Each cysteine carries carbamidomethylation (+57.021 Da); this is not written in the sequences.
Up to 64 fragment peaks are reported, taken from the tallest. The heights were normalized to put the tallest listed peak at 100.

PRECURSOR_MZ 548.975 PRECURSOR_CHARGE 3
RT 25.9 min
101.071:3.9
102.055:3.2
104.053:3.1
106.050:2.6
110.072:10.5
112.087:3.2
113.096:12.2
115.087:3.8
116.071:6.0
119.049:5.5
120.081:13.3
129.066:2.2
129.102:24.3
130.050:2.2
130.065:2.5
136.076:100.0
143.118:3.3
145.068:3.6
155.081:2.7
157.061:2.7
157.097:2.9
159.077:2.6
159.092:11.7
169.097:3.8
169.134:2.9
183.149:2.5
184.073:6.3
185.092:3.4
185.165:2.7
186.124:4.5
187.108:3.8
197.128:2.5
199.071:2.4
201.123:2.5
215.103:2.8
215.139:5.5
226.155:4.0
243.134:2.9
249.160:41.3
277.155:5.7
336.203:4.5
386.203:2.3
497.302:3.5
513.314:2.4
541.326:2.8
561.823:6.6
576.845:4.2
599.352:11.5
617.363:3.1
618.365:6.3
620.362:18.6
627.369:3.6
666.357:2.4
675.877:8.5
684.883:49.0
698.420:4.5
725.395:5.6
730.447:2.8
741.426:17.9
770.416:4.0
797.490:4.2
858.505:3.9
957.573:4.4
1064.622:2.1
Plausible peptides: {"YLESAGARVVPVRLD": 0.99}
Mods: none | Molecular formula: C73H121N21O22 | Intensity explained: 60% | Cleavages seen: 8 of 14 | Protein's organism: Homo sapiens
Fragment annotation:
101.071:3.9 "int AG-28"
102.055:3.2 "immonium E"
104.053:3.1 "unknown"
106.050:2.6 "unknown"
110.072:10.5 "unknown"
112.087:3.2 "immonium R-17"
113.096:12.2 "unknown"
115.087:3.8 "unknown"
116.071:6.0 "unknown"
119.049:5.5 "unknown"
120.081:13.3 "unknown"
129.066:2.2 "int AG"
129.102:24.3 "unknown"
130.050:2.2 "unknown"
130.065:2.5 "unknown"
136.076:100.0 "immonium Y"
143.118:3.3 "unknown"
145.068:3.6 "unknown"
155.081:2.7 "unknown"
157.061:2.7 "unknown"
157.097:2.9 "unknown"
159.077:2.6 "int SA"
159.092:11.7 "unknown"
169.097:3.8 "unknown"
169.134:2.9 "int VP-28"
183.149:2.5 "unknown"
184.073:6.3 "unknown"
185.092:3.4 "unknown"
185.165:2.7 "unknown"
186.124:4.5 "unknown"
187.108:3.8 "unknown"
197.128:2.5 "int VP"
199.071:2.4 "unknown"
201.123:2.5 "unknown"
215.103:2.8 "unknown"
215.139:5.5 "int LE-28"
226.155:4.0 "unknown"
243.134:2.9 "int LE"
249.160:41.3 "a2"
277.155:5.7 "b2"
336.203:4.5 "unknown"
386.203:2.3 "y3-17"
497.302:3.5 "unknown"
513.314:2.4 "unknown"
541.326:2.8 "y10^2"
561.823:6.6 "unknown"
576.845:4.2 "y11^2"
599.352:11.5 "y5"
617.363:3.1 "unknown"
618.365:6.3 "unknown"
620.362:18.6 "y12^2"
627.369:3.6 "unknown"
666.357:2.4 "unknown"
675.877:8.5 "y13-18^2"
684.883:49.0 "y13^2"
698.420:4.5 "y6"
725.395:5.6 "unknown"
730.447:2.8 "unknown"
741.426:17.9 "y14^2"
770.416:4.0 "unknown"
797.490:4.2 "y7"
858.505:3.9 "unknown"
957.573:4.4 "unknown"
1064.622:2.1 "y10-17"

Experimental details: Sample: Homo sapiens. Experimental condition: strain: EBV-transformed B-lymphoblastoid cell line; material: cells; medium: RPMI with 10% fetal calf serum; extract: HLA-DQ bound peptides, anti-DQ affinity purification and acid elution; method: nano-LC C18, Q Exactive data-dependent acquisition, positive mode. Fragmentation was done with HCD.